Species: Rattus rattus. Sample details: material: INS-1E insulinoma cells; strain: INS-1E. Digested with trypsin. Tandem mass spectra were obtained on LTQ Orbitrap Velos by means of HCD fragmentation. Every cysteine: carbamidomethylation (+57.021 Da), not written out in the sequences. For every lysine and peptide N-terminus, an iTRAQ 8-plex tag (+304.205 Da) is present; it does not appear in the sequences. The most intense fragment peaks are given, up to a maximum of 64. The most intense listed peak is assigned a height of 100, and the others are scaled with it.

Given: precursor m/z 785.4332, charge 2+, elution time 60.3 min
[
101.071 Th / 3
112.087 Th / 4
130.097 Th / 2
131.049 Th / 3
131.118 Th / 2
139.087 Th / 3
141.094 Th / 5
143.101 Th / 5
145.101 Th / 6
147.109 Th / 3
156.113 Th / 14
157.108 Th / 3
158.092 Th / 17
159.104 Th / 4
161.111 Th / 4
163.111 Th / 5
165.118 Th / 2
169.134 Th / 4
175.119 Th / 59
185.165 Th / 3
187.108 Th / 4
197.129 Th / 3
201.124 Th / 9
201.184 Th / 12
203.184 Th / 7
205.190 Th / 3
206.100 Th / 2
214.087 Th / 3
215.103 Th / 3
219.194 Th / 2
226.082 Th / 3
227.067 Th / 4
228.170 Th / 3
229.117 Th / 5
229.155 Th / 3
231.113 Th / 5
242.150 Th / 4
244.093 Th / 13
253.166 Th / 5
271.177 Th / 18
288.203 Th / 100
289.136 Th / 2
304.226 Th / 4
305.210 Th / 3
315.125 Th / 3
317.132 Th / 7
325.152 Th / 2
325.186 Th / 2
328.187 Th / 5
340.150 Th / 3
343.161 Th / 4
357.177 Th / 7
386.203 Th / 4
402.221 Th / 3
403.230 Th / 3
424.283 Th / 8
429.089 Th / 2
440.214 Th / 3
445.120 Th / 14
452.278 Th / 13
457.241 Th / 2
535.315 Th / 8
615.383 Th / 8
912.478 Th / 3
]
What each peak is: {"y1": 175.119, "y2": 288.203, "y3": 403.230, "y5": 615.383, "b1": 452.278, "y1-H2O": 157.108, "y1-NH3": 158.092, "y2-NH3": 271.177, "y3-NH3": 386.203, "b2-CH4SO": 535.315, "a1": 424.283, "internal-DV-CO": 187.108, "internal-ID-CO": 201.124, "internal-DV": 215.103, "internal-ID": 229.117, "internal-LQ": 242.150, "internal-QD": 244.093, "internal-DVI": 328.187, "internal-QDV": 343.161, "internal-LQD": 357.177, "imm(Q)": 101.071, "imm(R-NH3)": 112.087, "intact tag": 305.210}
Peptide call: FM[Oxidation]LQDVIDLR
Reliability: low, 50%
Competing matches: FM[Oxidation]LQDVLDLR (low, 50%)
I/L variants: identical fragment masses.
Measured neutral mass: 1568.852 Da